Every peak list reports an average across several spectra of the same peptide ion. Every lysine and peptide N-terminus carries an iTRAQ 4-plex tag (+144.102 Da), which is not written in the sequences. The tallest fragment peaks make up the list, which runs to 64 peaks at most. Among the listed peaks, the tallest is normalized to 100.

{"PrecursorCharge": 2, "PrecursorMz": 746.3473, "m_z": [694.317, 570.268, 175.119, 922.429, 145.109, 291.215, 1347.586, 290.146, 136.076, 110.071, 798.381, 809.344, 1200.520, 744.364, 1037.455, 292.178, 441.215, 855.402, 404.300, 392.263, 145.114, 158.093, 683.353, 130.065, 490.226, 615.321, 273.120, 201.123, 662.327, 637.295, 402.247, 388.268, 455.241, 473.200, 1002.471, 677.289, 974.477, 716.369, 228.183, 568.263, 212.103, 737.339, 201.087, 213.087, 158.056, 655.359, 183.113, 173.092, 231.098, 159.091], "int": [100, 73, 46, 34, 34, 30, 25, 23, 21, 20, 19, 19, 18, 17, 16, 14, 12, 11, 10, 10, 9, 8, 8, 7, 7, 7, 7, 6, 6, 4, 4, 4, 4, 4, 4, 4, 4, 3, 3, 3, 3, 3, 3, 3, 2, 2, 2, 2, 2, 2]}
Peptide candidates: {"FYDLDGFAEDR": "99%"}
Mods: only the fixed ones | Formula: C65[13C]3H94N15[15N]O22 | Monoisotopic mass: 1490.6800 Da | Order not fixed by the main ion series: A8-E9
Annotation: 136.076 immonium Y; 145.109 intact tag; 158.093 y1-17; 173.092 int(AE-28); 175.119 y1; 201.087 int(AE); 273.120 y2-17; 290.146 y2; 292.178 b1; 455.241 b2; 473.200 y4-17; 490.226 y4; 570.268 b3; 637.295 y5; 655.359 a4; 677.289 y6-17; 683.353 b4; 694.317 y6; 737.339 parent-18^2+; 798.381 b5; 809.344 y7; 855.402 b6; 922.429 y8; 974.477 a7; 1002.471 b7; 1037.455 y9; 1200.520 y10

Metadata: The sample derives from Plasmodium falciparum. Fragmentation = HCD.